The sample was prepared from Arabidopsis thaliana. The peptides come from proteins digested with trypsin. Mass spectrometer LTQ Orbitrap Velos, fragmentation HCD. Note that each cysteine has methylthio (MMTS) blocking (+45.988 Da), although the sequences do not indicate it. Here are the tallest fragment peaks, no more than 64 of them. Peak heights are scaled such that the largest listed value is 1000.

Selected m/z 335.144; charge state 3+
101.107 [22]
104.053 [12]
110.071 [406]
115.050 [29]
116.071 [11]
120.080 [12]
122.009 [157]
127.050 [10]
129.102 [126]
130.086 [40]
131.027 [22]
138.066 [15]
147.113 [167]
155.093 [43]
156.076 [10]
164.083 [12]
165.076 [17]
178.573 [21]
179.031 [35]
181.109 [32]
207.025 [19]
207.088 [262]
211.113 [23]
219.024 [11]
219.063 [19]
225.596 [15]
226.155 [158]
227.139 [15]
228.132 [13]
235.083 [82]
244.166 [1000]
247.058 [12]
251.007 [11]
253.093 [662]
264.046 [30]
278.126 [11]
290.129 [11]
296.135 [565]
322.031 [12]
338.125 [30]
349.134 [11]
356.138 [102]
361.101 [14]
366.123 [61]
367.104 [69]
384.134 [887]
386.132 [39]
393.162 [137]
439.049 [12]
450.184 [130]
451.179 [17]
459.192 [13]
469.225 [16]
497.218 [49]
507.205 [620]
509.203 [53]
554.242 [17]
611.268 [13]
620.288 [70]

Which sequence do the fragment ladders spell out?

Precursor at m/z 335.144 and 3+, hence neutral mass 1002.410 Da.

Start at 19.018 (water plus a proton) and follow the y series from the C-terminus:
y1 147.113: +128.095 = K
y2 244.166: +97.053 = P
y3 393.162: +148.996 = C(+45.99)
y4 450.184: +57.022 = G
y5 507.205: +57.021 = G
y6 620.288: +113.083 = L/I
Final y -> MH+: 383.13 = a gap, left open

b series, read from the N-terminus, starting from a proton (1.007):
b2 253.093: +252.086 = a gap that may be D + H (this step gives no order)
b3 384.134: +131.041 = M
b4 497.218: +113.084 = L/I
b5 554.242: +57.024 = G

Sequence with mass gaps: (252.086 Da)MLGGCPK. L stands for leucine or isoleucine, which have the same mass.

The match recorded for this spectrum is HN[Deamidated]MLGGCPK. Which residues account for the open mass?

The gap of 252.086 is HN[Deamidated], calculated 252.086.
The whole peptide comes to 1002.409 Da, against 1002.410 measured.

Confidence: 99%
Matched peaks: y2 244.166; b3 384.134; b2 253.093; y5 507.205; Imm-H 110.071; y1 147.113; y2-H2O 226.155; y3 393.162; y4 450.184; y1-H2O 129.102; a3 356.138; b2-H2O 235.083; y6 620.288; b3-NH3 367.104; b3-H2O 366.123; b4 497.218; y1-NH3 130.086; GC-CO internal 179.031; GGC internal 264.046; GG internal 115.050; Imm-K 101.107; CP-CO internal 219.063; GC internal 207.025; b5 554.242; a4 469.225; y2-NH3 227.139; y4++ 225.596; GGCP internal 361.101; LGG internal 228.132; CP internal 247.058; Imm-M 104.053; b2++ 127.050